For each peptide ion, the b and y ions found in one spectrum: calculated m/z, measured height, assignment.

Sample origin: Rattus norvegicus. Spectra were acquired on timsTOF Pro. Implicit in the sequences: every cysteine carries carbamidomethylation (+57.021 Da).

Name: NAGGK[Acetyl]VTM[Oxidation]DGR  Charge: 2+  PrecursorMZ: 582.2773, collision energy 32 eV
232.140; 28 "y_2"
243.109; 25 "b_3"
300.130; 7 "b_4"
347.167; 39 "y_3"
470.236; 66 "b_5"
494.203; 25 "y_4"
569.304; 7 "b_6"
595.250; 72 "y_5"
670.352; 8 "b_7"
694.319; 100 "y_6"
864.424; 19 "y_7"
921.446; 15 "y_8"
978.467; 60 "y_9"
1049.504; 26 "y_10"

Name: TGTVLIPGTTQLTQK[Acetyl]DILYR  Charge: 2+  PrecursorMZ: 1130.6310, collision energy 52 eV
260.124; 16 "b_3"
338.182; 9 "y_2"
359.193; 17 "b_4"
451.266; 18 "y_3"
472.277; 100 "b_5"
564.350; 17 "y_4"
585.361; 91 "b_6"
679.377; 21 "y_5"
682.413; 9 "b_7"
739.435; 9 "b_8"
840.483; 16 "b_9"
849.483; 10 "y_6"
941.530; 4 "b_10"
977.541; 10 "y_7"
1069.589; 9 "b_11"
1078.589; 19 "y_8"
1182.673; 2 "b_12"
1191.673; 5 "y_9"
1283.721; 4 "b_13"
1319.732; 11 "y_10"
1411.779; 9 "b_14"
1420.779; 4 "y_11"
1521.827; 14 "y_12"
1578.849; 6 "y_13"
1675.901; 13 "y_14"

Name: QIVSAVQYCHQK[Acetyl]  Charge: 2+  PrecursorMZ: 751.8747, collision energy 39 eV
242.150; 93 "b_2"
317.182; 44 "y_2"
454.241; 59 "y_3"
499.287; 46 "b_5"
614.271; 96 "y_4"
777.335; 46 "y_5"
889.478; 51 "b_8"
905.393; 39 "y_6"
1004.462; 100 "y_7"
1075.499; 44 "y_8"
1261.599; 58 "y_10"

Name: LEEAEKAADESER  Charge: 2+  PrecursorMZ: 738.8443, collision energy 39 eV
391.194; 76 "y_3"
443.214; 56 "b_4"
520.236; 46 "y_4"
635.263; 13 "y_5"
706.300; 100 "y_6"
777.337; 65 "y_7"
905.432; 72 "y_8"
957.452; 11 "b_9"
1034.475; 35 "y_9"
1105.512; 47 "y_10"
1234.555; 24 "y_11"

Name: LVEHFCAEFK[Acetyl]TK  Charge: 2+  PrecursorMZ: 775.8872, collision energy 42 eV
213.160; 70 "b_2"
248.160; 70 "y_2"
342.202; 51 "b_3"
418.266; 75 "y_3"
479.261; 100 "b_4"
565.334; 71 "y_4"
626.330; 88 "b_5"
694.377; 58 "y_5"
765.414; 44 "y_6"
786.360; 56 "b_6"
857.397; 53 "b_7"
925.445; 65 "y_7"
986.440; 52 "b_8"
1072.513; 30 "y_8"
1133.508; 18 "b_9"
1209.572; 62 "y_9"
1303.614; 61 "b_10"
1338.615; 9 "y_10"
1404.662; 52 "b_11"

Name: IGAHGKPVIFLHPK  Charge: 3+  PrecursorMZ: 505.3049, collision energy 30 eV
244.166; 42 "y_2"
282.666; 35 "b_6^2+"
321.192; 26 "y_5^2+"
331.193; 30 "b_7^2+"
377.734; 34 "y_6^2+"
379.209; 23 "b_4"
380.727; 57 "b_8^2+"
381.224; 53 "y_3"
436.230; 23 "b_5"
475.795; 44 "y_8^2+"
494.309; 27 "y_4"
510.803; 38 "b_10^2+"
539.842; 37 "y_9^2+"
564.325; 77 "b_6"
567.345; 32 "b_11^2+"
568.353; 33 "y_10^2+"
635.875; 30 "b_12^2+"
636.882; 42 "y_11^2+"
641.377; 100 "y_5"
672.401; 29 "y_12^2+"
700.912; 61 "y_13^2+"
754.461; 60 "y_6"
760.446; 42 "b_8"
853.529; 20 "y_7"
873.531; 11 "b_9"
950.582; 23 "y_8"
1020.599; 9 "b_10"
1078.677; 14 "y_9"
1133.683; 23 "b_11"
1135.699; 16 "y_10"

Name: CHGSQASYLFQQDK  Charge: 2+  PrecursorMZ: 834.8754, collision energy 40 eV
298.097; 63 "b_2"
355.118; 83 "b_3"
390.198; 45 "y_3"
442.150; 83 "b_4"
570.209; 100 "b_5"
641.246; 70 "b_6"
665.325; 92 "y_5"
728.278; 70 "b_7"
778.409; 69 "y_6"
941.473; 48 "y_7"
1099.542; 48 "y_9"
1227.600; 55 "y_10"

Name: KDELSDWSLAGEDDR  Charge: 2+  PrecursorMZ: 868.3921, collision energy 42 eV
290.146; 100 "y_2"
486.256; 12 "b_4"
573.288; 41 "b_5"
591.237; 47 "y_5"
662.274; 50 "y_6"
688.315; 65 "b_6"
775.358; 51 "y_7"
862.390; 59 "y_8"
874.394; 21 "b_7"
961.426; 42 "b_8"
1048.469; 48 "y_9"
1163.496; 39 "y_10"
1250.528; 24 "y_11"
1561.665; 27 "b_14"

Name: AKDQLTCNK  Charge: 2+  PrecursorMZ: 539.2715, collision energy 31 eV
261.156; 53 "y_2"
421.186; 33 "y_3"
443.225; 40 "b_4"
522.234; 19 "y_4"
556.309; 100 "b_5"
635.318; 43 "y_5"
763.377; 54 "y_6"
817.387; 53 "b_7"
878.404; 80 "y_7"
931.430; 12 "b_8"

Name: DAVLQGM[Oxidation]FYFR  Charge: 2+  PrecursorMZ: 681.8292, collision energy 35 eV
187.071; 40 "b_2"
286.140; 100 "b_3"
322.187; 43 "y_2"
485.251; 26 "y_3"
527.282; 51 "b_5"
632.319; 17 "y_4"
779.354; 16 "y_5"
836.376; 100 "y_6"
964.435; 32 "y_7"
1077.519; 32 "y_8"

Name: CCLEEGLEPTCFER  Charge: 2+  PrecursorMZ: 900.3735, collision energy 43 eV
321.069; 76 "b_2"
434.153; 53 "b_3"
451.230; 19 "y_3"
563.195; 50 "b_4"
611.261; 35 "y_4"
692.238; 72 "b_5"
712.308; 41 "y_5"
749.259; 36 "b_6"
809.361; 100 "y_6"
862.343; 59 "b_7"
938.404; 57 "y_7"
991.386; 25 "b_8"
1051.488; 33 "y_8"
1108.509; 54 "y_9"
1189.486; 25 "b_10"
1237.552; 24 "y_10"
1366.594; 23 "y_11"
1479.678; 34 "y_12"

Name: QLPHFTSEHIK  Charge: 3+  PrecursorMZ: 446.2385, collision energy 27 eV
397.256; 70 "y_3"
431.227; 64 "y_7^2+"
476.262; 8 "b_4"
499.756; 77 "y_8^2+"
526.298; 79 "y_4"
548.283; 100 "y_9^2+"
604.825; 73 "y_10^2+"
613.330; 54 "y_5"
714.378; 89 "y_6"
861.446; 66 "y_7"
998.505; 17 "y_8"